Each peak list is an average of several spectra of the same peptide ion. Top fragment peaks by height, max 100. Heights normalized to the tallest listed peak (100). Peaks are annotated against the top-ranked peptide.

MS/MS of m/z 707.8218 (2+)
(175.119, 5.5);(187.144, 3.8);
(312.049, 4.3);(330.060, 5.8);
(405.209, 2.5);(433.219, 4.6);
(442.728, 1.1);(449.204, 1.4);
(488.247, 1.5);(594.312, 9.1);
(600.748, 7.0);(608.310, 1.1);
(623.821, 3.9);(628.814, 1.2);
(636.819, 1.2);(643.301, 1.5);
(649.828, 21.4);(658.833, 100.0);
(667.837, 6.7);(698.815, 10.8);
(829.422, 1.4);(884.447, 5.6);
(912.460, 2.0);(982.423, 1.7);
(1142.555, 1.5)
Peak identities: 175.119 = y1; 405.209 = y3; 982.423 = y8; 643.301 = y10++; 433.219 = b3; 829.422 = b7; 488.247 = y4-H3PO4; 884.447 = y8-H3PO4; 442.728 = y8-H3PO4++; 594.312 = y10-H3PO4++; 912.460 = b8-H3PO4; 1142.555 = b10-H3PO4; 658.833 = p-H3PO4++; 698.815 = p-H2O++
Leading candidate: EFRPGIET(+79.97)TER (95%)
Formula: C57H92N17O23P
Explained intensity: 72%
Bonds covered: 5 of 10
Source protein: Glycerol kinase (glpK, P0A6F3)
Residues: 470-480
Taxon: Escherichia coli
Residues whose order the peaks leave open: F2-R3, P4-E7, T9-E10

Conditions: organism=Escherichia coli. The fragmentation method was HCD.